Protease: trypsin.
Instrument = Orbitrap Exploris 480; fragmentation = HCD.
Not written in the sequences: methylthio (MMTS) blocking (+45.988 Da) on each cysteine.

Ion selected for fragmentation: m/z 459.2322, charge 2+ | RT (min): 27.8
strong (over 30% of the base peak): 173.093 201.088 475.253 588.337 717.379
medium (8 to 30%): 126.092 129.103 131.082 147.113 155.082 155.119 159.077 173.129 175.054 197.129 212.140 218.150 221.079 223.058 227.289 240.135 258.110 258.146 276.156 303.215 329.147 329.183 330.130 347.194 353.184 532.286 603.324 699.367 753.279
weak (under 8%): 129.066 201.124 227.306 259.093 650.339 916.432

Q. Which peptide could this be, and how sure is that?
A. AEEIGAEAK
P(correct): 0.99

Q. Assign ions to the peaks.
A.
GA internal 129.066
y1-H2O 129.103
y1 147.113
a2 173.093
b2 201.088
y2-NH3 201.124
y2 218.150
GAE internal 258.110
EE internal 259.093
GAEA internal 329.147
y3-H2O 329.183
b3 330.130
y3 347.194
y5 475.253
y6 588.337
y7-H2O 699.367
y7 717.379